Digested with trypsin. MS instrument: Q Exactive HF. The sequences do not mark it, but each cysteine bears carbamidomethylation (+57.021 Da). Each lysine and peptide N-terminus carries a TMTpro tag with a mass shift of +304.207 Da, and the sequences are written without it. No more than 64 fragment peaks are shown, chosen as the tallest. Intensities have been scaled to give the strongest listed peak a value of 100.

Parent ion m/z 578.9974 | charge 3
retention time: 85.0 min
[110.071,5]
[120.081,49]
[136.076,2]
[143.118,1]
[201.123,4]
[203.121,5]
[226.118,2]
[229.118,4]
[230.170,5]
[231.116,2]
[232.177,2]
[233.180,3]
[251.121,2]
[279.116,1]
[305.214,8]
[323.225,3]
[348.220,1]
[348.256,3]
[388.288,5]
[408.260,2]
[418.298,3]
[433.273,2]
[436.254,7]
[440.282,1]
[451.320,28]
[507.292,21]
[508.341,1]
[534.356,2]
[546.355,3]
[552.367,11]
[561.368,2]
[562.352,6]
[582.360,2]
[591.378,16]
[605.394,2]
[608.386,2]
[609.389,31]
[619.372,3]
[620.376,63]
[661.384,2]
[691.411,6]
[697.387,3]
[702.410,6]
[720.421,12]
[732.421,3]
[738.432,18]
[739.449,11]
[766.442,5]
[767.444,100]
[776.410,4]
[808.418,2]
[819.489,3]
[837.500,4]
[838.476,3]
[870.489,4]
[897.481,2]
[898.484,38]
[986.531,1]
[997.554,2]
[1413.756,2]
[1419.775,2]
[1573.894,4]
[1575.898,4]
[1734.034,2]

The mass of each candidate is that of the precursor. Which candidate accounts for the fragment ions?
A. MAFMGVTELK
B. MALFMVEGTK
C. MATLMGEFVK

B, MALFMVEGTK. b and y ions that find a matching peak: 3 for A, 11 for B and 3 for C.

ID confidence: very high
Fragment annotation: 120.081 immonium F; 201.123 int VE-28; 203.121 int MV-28; 229.118 int VE; 231.116 int MV; 251.121 int FM-28; 279.116 int FM; 305.214 cleaved tag; 408.260 a1; 436.254 b1; 451.320 y1; 507.292 b2; 534.356 y2-18; 552.367 y2; 591.378 y3-18; 609.389 y3; 620.376 b3; 720.421 y4-18; 738.432 y4; 739.449 a4; 767.444 b4; 819.489 y5-18; 837.500 y5; 870.489 a5; 898.484 b5; 997.554 b6